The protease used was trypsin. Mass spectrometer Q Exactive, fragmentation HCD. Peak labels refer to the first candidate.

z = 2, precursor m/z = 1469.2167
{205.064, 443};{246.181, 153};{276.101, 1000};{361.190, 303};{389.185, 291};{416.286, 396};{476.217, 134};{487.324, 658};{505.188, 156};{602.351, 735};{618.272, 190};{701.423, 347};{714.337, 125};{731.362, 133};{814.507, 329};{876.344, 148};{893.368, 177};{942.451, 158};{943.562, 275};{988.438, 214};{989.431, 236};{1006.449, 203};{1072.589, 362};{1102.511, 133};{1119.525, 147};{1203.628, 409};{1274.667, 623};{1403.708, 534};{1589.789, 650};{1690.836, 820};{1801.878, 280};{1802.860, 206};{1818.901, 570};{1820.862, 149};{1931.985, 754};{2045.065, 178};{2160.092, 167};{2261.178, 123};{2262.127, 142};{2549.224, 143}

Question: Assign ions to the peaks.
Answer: y2 +VK 246.181 | y4 +GL 416.286 | y5 +A 487.324 | y6 +D 602.351 | y7 +V 701.423 | y8 +L 814.507 | y10 +EE 1072.589 | y11 +M 1203.628 | y12 +A 1274.667 | y13 +E 1403.708 | y14 +W 1589.789 | y15 +T 1690.836 | y16 +Q 1818.901 | y17 +L 1931.985 | y18 +I 2045.065 | y19 +D 2160.092 | y23 2549.224 | b2 +GM[Oxidation] 205.064 | b3 +A 276.101 | b4 +I 389.185 | b5 +S 476.217 | b9 893.368 | b10 +I 1006.449 | b11 +L 1119.525 | y16-17 1801.878 | b9-17 876.344 | b10-64 942.451 | b10-18 988.438 | b10-17 989.431 | b11-17 1102.511 | a4 361.190

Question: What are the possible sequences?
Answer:
1. GM[Oxidation]AISSNTDILQTWEAMEELVDAGLVK [99%]

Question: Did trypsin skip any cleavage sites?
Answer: No.